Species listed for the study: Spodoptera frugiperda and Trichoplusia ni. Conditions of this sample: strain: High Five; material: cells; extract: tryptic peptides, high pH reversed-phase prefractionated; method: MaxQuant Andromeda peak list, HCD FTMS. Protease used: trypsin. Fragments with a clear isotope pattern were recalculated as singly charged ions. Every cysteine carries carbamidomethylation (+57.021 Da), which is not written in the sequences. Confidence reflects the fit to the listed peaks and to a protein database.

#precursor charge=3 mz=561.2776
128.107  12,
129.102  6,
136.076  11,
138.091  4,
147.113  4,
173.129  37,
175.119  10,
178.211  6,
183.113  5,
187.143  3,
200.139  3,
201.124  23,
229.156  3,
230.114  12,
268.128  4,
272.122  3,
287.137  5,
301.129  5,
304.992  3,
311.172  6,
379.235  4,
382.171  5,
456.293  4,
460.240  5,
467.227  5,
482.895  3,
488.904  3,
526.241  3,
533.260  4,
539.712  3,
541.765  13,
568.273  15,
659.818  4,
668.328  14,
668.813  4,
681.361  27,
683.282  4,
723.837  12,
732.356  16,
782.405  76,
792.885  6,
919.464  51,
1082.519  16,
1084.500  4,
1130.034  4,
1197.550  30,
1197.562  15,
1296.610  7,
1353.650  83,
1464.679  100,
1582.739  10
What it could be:
  VTQGVDYHTLTYER, firm
Monoisotopic mass: 1680.8107 Da
Intensity explained: 83%
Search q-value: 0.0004
Observed mass: 1680.811 Da
Residues the ladder does not order: Y12-E13
Marked peaks: 136.076: imm. Y, 173.129: a2, 175.119: y1, 183.113: b2-H2O, 201.124: b2, 230.114: int(TQ), 272.122: int(GVD), 287.137: y2-NH3, 301.129: int(YH), 311.172: b3-H2O, 460.240: y7^2, 467.227: y3, 533.260: y8-NH3^2, 541.765: y8^2, 568.273: y4, 668.328: y11-H2O^2, 668.813: y11-NH3^2, 681.361: y5, 732.356: y12-H2O^2, 782.405: y6, 919.464: y7, 1082.519: y8, 1197.550: y9, 1296.610: y10, 1353.650: y11, 1464.679: y12-NH3, 1582.739: y13